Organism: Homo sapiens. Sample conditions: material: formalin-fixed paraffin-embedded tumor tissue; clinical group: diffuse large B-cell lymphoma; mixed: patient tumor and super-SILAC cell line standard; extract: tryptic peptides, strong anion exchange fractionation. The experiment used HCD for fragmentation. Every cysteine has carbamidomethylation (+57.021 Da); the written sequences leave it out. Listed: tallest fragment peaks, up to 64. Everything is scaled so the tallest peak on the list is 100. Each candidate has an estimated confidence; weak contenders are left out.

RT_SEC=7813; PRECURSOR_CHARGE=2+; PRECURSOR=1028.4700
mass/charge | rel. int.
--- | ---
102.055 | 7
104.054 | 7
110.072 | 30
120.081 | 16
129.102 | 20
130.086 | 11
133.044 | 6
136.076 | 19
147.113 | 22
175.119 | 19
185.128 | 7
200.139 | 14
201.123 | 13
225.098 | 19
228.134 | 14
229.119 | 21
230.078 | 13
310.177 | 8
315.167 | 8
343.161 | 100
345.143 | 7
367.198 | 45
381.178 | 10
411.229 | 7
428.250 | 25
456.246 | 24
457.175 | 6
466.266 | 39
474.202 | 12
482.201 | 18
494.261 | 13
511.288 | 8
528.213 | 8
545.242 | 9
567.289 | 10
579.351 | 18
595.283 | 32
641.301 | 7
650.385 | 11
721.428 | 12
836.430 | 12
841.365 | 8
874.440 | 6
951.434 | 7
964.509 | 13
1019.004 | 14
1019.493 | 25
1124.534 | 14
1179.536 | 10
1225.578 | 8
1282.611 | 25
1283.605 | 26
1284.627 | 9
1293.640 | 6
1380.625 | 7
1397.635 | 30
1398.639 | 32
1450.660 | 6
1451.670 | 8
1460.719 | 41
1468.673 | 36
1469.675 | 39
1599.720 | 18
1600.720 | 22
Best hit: IDNLMADGTCQDAAIVGYK as its M+1 isotope
Reliability: 0.90
Formula: C86H139N23O31S2; Intensity explained: 68%; Backbone bonds with an ion: 16 of 18; Neutral mass: 2054.925 Da (M+1 peak); Order taken from the database: I1-D2, Q11-D12
Fragment matches: 343.161: b3 | 367.198: y3 | 1469.675: y14 isotope | 466.266: y4 | 1468.673: y14 | 1398.639: y13 isotope | 1397.635: y13 | 1283.605: y12 isotope | 1282.611: y12 | 428.250: a4 | 456.246: b4 | 147.113: y1 | 1600.720: y15 isotope | 229.119: b2 | 129.102: y1-H2O | 136.076: Y immonium | 1599.720: y15 | 579.351: y5 | 228.134: int NL | 1124.534: y10 | 200.139: int NL-CO | 964.509: y9 | 201.123: a2 | 230.078: int DN | 721.428: y7 | 474.202: int DNLM | 650.385: y6 | 130.086: y1-NH3 | 1225.578: y11 | 310.177: y2 | 315.167: a3 | 1451.670: y14-H2O isotope | 345.143: int ADGT | 185.128: int AI | 104.054: M immonium | 641.301: b6-NH3 | 1450.660: y14-H2O | 133.044: C(cam) immonium